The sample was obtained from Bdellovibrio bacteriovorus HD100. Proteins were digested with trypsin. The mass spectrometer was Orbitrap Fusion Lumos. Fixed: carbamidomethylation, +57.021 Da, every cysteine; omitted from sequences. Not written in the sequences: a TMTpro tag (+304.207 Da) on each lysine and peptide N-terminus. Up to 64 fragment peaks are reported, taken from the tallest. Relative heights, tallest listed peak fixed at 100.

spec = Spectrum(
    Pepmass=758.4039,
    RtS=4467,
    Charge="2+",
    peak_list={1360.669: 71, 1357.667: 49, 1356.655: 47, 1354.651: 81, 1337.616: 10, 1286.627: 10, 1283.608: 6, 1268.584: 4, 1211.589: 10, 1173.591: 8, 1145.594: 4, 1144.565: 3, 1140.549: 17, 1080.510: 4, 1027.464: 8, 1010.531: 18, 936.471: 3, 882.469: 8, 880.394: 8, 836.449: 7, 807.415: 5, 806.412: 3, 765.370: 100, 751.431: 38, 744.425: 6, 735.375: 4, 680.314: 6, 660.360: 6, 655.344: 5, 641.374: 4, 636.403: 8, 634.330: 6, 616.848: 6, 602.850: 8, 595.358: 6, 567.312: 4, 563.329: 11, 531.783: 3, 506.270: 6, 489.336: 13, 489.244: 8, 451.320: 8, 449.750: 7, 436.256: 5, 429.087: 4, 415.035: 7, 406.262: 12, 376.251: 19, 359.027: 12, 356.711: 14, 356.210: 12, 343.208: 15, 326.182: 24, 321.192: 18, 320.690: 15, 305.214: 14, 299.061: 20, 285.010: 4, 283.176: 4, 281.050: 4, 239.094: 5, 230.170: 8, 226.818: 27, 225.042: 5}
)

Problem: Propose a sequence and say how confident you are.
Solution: ALFDMQYPAR
Confidence: 99%

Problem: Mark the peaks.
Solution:
343.208,y3
506.270,y4
634.330,y5
765.370,y6
880.394,y7
1027.464,y8
1140.549,y9
376.251,b1
489.336,b2
636.403,b3
751.431,b4
882.469,b5
1010.531,b6
1173.591,b7
326.182,y3-NH3
489.244,y4-NH3
1145.594,a7
305.214,whole tag

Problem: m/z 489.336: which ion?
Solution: For m/z 489.336, the assignment is b2: the first 2 residues (AL), charge 1+.